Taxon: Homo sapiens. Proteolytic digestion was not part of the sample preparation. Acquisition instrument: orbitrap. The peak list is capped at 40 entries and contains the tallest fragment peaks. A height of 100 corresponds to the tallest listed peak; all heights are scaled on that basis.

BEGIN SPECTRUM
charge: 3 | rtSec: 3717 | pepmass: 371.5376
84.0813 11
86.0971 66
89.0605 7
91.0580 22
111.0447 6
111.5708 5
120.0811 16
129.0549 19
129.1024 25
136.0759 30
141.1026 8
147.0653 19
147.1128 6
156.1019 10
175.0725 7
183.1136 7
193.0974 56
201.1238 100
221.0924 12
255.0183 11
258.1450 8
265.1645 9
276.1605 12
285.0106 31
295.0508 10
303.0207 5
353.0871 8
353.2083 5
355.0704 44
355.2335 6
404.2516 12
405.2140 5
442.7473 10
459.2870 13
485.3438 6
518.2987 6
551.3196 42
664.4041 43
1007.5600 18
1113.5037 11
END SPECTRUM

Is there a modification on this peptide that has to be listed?
None to report.

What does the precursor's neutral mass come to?
Applying (m/z − 1.00728) × 3 yields 1111.591 Da.

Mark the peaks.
[(147.1128, "y1"), (404.2516, "y3"), (551.3196, "y4"), (664.4041, "y5"), (442.7473, "y7^2"), (129.1024, "y1-H2O"), (201.1238, "a2"), (258.1450, "a3"), (193.0974, "internal GY-CO"), (221.0924, "internal GY"), (405.2140, "internal FKE"), (518.2987, "internal IFKE"), (84.0813, "K-NH3 immonium"), (86.0971, "L/I immonium"), (120.0811, "F immonium"), (136.0759, "Y immonium")]

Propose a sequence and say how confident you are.
- DIGYIFKEK (99%)

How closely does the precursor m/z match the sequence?
Theory gives m/z 371.5377; the error is then -0.4 ppm.